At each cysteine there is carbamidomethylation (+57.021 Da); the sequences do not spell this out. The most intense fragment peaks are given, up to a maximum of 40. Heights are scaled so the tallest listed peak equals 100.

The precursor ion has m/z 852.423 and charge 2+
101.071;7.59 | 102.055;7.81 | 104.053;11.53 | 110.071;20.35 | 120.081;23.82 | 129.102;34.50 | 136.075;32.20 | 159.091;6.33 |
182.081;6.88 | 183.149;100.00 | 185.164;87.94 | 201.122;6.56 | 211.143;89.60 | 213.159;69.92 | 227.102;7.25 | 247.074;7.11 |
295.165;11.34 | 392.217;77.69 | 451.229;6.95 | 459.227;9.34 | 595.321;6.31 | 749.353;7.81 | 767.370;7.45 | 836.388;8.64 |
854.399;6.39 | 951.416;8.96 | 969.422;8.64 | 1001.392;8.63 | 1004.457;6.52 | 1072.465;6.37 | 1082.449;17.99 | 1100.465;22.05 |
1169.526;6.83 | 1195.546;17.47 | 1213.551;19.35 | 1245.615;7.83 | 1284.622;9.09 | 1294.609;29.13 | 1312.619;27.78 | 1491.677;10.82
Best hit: IVMDSGDGVTHTVPIY (prob. 0.90)
Modified residues: none; Molecular formula: C75H118N18O25S; Bond coverage: 6 of 15; Observed mass: 1702.831 Da
Peak annotations:
| m/z | ion |
|---|---|
| 182.081 | y1 |
| 295.165 | y2 |
| 392.217 | y3 |
| 1245.615 | y12 |
| 1491.677 | y14 |
| 213.159 | b2 |
| 459.227 | b4 |
| 1213.551 | b12 |
| 1312.619 | b13 |
| 1195.546 | b12-18 |
| 1294.609 | b13-18 |
| 185.164 | a2 |
| 1284.622 | a13 |
| 183.149 | internal PI-28 |
| 201.122 | internal VT |
| 211.143 | internal PI |
| 247.074 | internal MD |
| 104.053 | imm. M |
| 110.071 | imm. H |
| 136.075 | imm. Y |

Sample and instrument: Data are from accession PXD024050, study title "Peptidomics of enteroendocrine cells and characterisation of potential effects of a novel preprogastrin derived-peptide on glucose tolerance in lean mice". The sample was taken from Mus musculus. FACS-sorted cells or tissue homogenised in 6 M guanidine HCl, 80% acetonitrile precipitation, HLB µElution SPE, reduction and alkylation; nano-flow LC-MS/MS on Q Exactive Plus, data-dependent acquisition, PEAKS identification. The samples were not digested with a protease.